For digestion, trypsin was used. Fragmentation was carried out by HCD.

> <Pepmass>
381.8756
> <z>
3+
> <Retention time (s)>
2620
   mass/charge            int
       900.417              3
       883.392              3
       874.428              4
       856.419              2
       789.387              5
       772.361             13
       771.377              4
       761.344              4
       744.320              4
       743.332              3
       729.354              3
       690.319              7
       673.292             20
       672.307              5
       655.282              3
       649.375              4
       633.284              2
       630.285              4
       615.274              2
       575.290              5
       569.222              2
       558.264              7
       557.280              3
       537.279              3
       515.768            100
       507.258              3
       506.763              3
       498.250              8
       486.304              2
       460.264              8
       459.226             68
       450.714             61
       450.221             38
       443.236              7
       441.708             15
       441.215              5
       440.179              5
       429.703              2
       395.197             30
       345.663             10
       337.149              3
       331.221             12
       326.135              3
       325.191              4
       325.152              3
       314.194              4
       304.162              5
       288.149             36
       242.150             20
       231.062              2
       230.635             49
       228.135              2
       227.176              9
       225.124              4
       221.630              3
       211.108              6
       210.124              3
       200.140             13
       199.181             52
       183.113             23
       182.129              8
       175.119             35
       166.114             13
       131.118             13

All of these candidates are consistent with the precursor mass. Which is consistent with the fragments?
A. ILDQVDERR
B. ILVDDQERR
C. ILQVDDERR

C

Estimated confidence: high, 99%
Assignments:
* 166.114 = y(2) 2+
* 175.119 = y(1)
* 199.181 = a(2)
* 200.140 = internal QV-CO
* 221.630 = y(3)-H2O 2+
* 227.176 = b(2)
* 228.135 = internal QV
* 230.635 = y(3) 2+
* 231.062 = internal DD
* 242.150 = internal LQ
* 288.149 = y(4) 2+
* 314.194 = y(2)-NH3
* 331.221 = y(2)
* 337.149 = y(5)-NH3 2+
* 345.663 = y(5) 2+
* 395.197 = y(6) 2+
* 443.236 = y(3)-NH3
* 450.221 = y(7)-H2O 2+
* 450.714 = y(7)-NH3 2+
* 459.226 = y(7) 2+
* 460.264 = y(3)
* 506.763 = y(8)-H2O 2+
* 507.258 = y(8)-NH3 2+
* 515.768 = y(8) 2+
* 557.280 = y(4)-H2O
* 558.264 = y(4)-NH3
* 575.290 = y(4)
* 672.307 = y(5)-H2O
* 673.292 = y(5)-NH3
* 690.319 = y(5)
* 771.377 = y(6)-H2O
* 772.361 = y(6)-NH3
* 789.387 = y(6)
* 900.417 = y(7)-NH3